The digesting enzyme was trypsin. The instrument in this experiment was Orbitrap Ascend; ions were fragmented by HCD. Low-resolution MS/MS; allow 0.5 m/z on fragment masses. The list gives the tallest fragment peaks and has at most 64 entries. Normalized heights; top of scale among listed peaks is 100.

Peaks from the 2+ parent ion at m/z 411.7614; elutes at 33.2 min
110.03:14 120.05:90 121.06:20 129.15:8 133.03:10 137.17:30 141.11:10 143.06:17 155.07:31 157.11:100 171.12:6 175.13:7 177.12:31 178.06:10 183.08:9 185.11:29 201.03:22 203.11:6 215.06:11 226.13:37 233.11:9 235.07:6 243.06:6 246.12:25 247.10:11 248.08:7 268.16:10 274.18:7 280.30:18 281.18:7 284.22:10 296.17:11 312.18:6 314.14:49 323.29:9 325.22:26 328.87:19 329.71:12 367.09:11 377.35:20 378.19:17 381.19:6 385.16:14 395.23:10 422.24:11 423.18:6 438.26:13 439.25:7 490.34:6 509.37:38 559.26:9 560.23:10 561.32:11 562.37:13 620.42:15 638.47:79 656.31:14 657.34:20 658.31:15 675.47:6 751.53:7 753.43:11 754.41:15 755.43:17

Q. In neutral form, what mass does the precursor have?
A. With 1.00728 as the proton mass, (m/z − 1.00728) × 2 = 821.508 Da.

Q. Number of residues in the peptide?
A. 8 residues long.

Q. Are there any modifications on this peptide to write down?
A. Yes (a heavy SILAC label on K8).

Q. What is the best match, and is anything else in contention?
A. ALEALVAK[Label:13C(6)15N(2)]
Posterior probability: 99%
Lower-ranked matches: none in contention

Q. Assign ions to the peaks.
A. 157.11 [a2], 638.47 [y6], 314.14 [b3], 509.37 [y5], 226.13 [y2], 155.07 [y1], 137.17 [y1-H2O], 185.11 [b2], 325.22 [y3], 385.16 [b4], 438.26 [y4], 296.17 [b3-H2O], 751.53 [y7]

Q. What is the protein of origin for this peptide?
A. Aldo-keto reductase family 1 member A1 (AKR1A1, P14550), residues 146 to 153.

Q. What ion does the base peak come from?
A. The peak at m/z 157.11 is assigned to a2, which represents the first 2 residues (AL), charge 1+, minus CO.